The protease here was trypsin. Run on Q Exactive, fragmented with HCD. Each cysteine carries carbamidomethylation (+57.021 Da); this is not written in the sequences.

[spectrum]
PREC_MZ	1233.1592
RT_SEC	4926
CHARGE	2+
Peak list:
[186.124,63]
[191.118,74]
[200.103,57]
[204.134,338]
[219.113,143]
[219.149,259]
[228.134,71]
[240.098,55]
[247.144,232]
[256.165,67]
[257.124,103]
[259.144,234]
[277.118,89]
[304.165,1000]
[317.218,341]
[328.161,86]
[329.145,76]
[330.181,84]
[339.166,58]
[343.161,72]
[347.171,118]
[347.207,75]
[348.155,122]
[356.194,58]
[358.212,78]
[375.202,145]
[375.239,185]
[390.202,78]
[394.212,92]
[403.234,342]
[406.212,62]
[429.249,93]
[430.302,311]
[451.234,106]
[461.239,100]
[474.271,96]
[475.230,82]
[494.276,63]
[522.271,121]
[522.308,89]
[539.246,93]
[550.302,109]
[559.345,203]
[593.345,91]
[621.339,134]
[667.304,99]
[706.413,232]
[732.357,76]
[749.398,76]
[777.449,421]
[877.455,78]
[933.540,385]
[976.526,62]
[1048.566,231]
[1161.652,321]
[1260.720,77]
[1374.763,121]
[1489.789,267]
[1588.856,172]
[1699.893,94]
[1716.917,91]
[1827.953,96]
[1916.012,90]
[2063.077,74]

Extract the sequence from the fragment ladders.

The neutral mass of the precursor (m/z 1233.1592, 2+) is 2464.304 Da.

We read the y series from the C-terminus, starting from water plus a proton (19.018):
y2 204.134: +185.116 = a gap consistent with G + K
y3 317.218: +113.084 = L/I
y4 430.302: +113.084 = L/I
y5 559.345: +129.043 = E
y6 706.413: +147.068 = F
y7 777.449: +71.036 = A
y 933.540: +156.091 = a gap consistent with R, or G + V
y 1048.566: +115.026 = D
y 1161.652: +113.086 = L/I
y 1260.720: +99.068 = V
y 1374.763: +114.043 = N
y 1489.789: +115.026 = D
y 1588.856: +99.067 = V
y 1716.917: +128.061 = Q
y 1916.012: +199.095 = a gap consistent with A + Q
y 2063.077: +147.065 = F
Spacing between the final y ion and MH+: 402.23 = a gap (residues unknown)

Reading from the N-terminal end, the b series starts at a proton (1.007):
b 304.165: +303.158 = a gap consistent with F + R
b 403.234: +99.069 = V
b 550.302: +147.068 = F
b 621.339: +71.037 = A
b 749.398: +128.059 = Q
b 877.455: +128.057 = Q
b 976.526: +99.071 = V

The steps fix [303.158]VFAQQVDNVLD[156.091]AFELL[185.116], where a mass stands for residues that they leave open. Any L could be I.

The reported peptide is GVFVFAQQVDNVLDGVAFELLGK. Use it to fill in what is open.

303.158: GVF, 303.158 by calculation
156.091: GV, 156.090 by calculation
185.116: GK, 185.116 by calculation
Calculated mass 2464.300 Da; observed 2464.304 Da.

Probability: 99%
Peak labels:
  204.134 y2
  317.218 y3
  430.302 y4
  559.345 y5
  706.413 y6
  777.449 y7
  933.540 y9
  1048.566 y10
  1161.652 y11
  1260.720 y12
  1374.763 y13
  1489.789 y14
  1588.856 y15
  1716.917 y16
  1916.012 y18
  2063.077 y19
  304.165 b3
  403.234 b4
  550.302 b5
  621.339 b6
  749.398 b7
  877.455 b8
  976.526 b9
  186.124 y2-H2O
  1699.893 y16-NH3
  1827.953 y17-NH3
  375.239 a4
  522.308 a5
  593.345 a6
  191.118 int(FA-CO)
  200.103 int(AQ)
  219.113 int(FA)
  219.149 int(VF-CO)
  228.134 int(QV)
  247.144 int(VF)
  257.124 int(QQ)
  277.118 int(FE)
  328.161 int(AQQ)
  329.145 int(VDN)
  343.161 int(QVD)
  347.171 int(FAQ)
  348.155 int(AFE)
  356.194 int(QQV)
  375.202 int(GVAF)
  390.202 int(FEL)
  394.212 int(FVF)
  461.239 int(AFEL)
  475.230 int(FAQQ)